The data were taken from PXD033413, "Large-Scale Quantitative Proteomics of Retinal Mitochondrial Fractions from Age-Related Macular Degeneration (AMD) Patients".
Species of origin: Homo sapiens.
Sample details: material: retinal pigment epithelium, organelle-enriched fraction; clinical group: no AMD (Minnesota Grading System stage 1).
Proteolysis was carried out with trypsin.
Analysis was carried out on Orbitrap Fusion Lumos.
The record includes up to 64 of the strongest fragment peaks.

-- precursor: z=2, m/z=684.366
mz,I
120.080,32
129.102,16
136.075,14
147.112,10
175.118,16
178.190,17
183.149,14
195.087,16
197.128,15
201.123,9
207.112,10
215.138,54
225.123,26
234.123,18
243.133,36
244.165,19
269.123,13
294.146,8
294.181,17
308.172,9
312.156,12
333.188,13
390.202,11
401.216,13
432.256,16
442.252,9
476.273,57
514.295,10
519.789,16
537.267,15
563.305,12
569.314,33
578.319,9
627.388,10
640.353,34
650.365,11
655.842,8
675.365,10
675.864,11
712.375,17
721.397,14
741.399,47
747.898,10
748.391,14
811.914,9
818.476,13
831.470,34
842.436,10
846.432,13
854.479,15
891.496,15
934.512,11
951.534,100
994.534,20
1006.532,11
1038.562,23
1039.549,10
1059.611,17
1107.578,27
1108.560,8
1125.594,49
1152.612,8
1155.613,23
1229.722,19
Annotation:
m/z 175.118: y1
m/z 201.123: int(LS)
m/z 215.138: a2
m/z 225.123: b2-H2O
m/z 243.133: b2
m/z 308.172: int(AHV)
m/z 312.156: b3-H2O
m/z 333.188: y3
m/z 432.256: y4
m/z 476.273: y9++
m/z 519.789: y10++
m/z 563.305: y11++
m/z 569.314: y5
m/z 640.353: y6
m/z 675.365: precursor-H2O++
m/z 675.864: precursor-NH3++
m/z 741.399: y7
m/z 854.479: y8
m/z 934.512: y9-NH3
m/z 951.534: y9
m/z 1038.562: y10
m/z 1107.578: y11-H2O
m/z 1108.560: y11-NH3
m/z 1125.594: y11
Proposed peptide: ELSSPLTAHVTGR - 0.99
Mods: none
Elemental formula: C58H98N18O20
Intensity explained: 53%
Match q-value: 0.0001
Protein: Retinoid isomerohydrolase (RPE65, Q16518)
Protein positions: 21-33
Taxon: Homo sapiens
Termini: one end was not made by the enzyme